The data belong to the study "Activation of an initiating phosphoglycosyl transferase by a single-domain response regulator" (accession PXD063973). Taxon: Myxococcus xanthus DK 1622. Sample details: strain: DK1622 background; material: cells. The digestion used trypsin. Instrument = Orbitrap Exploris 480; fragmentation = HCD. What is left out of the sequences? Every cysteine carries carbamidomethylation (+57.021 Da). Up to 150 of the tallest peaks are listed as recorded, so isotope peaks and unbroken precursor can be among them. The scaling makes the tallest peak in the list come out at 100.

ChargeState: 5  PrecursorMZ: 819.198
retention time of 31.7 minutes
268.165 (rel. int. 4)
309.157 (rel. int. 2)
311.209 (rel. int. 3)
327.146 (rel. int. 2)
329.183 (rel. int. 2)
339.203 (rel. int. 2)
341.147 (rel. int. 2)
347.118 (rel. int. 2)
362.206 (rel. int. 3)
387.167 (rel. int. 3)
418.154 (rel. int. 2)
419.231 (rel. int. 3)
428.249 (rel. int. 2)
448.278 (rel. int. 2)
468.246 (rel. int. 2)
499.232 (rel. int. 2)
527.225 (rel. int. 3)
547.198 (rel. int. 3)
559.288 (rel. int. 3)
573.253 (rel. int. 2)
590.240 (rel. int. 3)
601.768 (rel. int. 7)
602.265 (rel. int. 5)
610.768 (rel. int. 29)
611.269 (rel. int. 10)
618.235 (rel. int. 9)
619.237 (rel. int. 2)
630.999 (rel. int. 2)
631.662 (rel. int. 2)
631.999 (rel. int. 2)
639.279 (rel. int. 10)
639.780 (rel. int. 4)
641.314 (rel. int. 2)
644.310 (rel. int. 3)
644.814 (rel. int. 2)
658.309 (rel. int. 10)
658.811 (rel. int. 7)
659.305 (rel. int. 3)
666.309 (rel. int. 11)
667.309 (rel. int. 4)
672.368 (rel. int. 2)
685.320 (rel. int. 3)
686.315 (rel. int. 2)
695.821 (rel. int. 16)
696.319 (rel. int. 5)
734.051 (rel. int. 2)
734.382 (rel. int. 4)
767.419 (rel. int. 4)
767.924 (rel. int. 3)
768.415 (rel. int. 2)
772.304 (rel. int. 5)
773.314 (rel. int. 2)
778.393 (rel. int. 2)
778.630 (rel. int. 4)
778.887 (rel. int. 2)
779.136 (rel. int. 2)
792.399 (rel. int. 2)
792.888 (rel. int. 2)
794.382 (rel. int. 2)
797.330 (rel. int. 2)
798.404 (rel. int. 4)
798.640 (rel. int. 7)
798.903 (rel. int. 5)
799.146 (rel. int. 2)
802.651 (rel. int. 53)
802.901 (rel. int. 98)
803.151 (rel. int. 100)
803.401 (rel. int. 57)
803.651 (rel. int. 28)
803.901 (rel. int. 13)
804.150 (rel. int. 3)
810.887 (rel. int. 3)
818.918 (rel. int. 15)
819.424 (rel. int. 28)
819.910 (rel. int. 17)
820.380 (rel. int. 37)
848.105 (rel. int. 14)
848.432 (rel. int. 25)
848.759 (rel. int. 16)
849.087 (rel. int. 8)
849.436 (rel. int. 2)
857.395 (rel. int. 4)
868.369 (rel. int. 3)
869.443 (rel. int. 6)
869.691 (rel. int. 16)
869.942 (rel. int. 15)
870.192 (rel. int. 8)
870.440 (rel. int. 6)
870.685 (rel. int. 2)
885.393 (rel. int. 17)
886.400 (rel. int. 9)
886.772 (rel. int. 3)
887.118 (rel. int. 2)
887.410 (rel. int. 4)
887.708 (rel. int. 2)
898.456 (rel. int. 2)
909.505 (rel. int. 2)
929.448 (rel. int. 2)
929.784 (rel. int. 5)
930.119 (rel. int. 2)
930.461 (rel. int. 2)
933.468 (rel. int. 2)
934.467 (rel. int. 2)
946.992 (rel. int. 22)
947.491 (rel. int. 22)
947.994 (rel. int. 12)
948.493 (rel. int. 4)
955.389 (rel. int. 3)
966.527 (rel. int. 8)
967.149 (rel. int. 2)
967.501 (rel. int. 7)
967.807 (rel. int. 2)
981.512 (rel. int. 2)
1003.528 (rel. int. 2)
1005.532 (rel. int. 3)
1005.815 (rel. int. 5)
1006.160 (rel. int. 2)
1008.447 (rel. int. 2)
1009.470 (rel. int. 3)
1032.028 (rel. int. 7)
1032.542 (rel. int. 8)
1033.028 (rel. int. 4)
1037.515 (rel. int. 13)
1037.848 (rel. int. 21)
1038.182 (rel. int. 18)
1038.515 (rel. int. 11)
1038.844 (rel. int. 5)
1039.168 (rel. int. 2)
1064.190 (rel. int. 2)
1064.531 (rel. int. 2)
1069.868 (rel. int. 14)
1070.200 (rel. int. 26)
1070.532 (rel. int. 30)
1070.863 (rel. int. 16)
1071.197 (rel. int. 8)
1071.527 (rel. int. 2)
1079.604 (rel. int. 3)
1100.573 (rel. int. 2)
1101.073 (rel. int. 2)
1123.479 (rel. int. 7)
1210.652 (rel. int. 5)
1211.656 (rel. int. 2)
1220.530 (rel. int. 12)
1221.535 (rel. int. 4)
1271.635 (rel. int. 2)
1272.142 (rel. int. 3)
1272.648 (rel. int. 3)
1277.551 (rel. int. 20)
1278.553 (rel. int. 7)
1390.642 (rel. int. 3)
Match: AEWCAPGIPPNLEDPNMHGLPFDAALRPHQSEQLQR
Estimated confidence: good
Monoisotopic mass: 4090.9530 Da; Explained intensity: 26%; Backbone bonds with an ion: 14 of 35; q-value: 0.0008; Protein: histidine kinase (MXAN_0612, Q1DEP3); Organism: Myxococcus xanthus; Precursor neutral mass: 4090.954 Da; Order not shown by the fragments: A1-W3, P6-G7, P10-N11, E13-D14, P15-M17, H18-G19, F22-D23, A24-R36
Fragment assignments:
387.167	b3+
547.198	b4+
590.240	a5+
618.235	b5+
619.237	b5+ iso1
631.662	y16+++
631.999	y16+++ iso1
734.051	y19+++
734.382	y19+++ iso1
767.419	y13++
767.924	y13++ iso1
772.304	b7+
773.314	b7+ iso1
848.105	y22+++
857.395	a8+
885.393	b8+
886.400	b8+ iso1
887.410	b8+ iso2
898.456	y15++
929.448	y24+++
929.784	y24+++ iso1
930.119	y24+++ iso2
930.461	y24+++ iso3
946.992	y16++
947.491	y16++ iso1
947.994	y16++ iso2
948.493	y16++ iso3
967.149	y25+++
1003.528	y17++
1037.515	y27+++
1037.848	y27+++ iso1
1038.182	y27+++ iso2
1038.515	y27+++ iso3
1069.868	y28+++
1070.200	y28+++ iso1
1070.532	y28+++ iso2
1070.863	y28+++ iso3
1100.573	y19++
1101.073	y19++ iso1
1271.635	y22++
1272.142	y22++ iso1
1272.648	y22++ iso2
Likely interfering peptide: GVTAVMIGTNFVTVTK (2+), giving b4+ 329.183, b5+ 428.249, y4+ 448.278, b6+ 559.288, y8+ 909.505, y9+ 966.527, y10+ 1079.604, y11+ 1210.652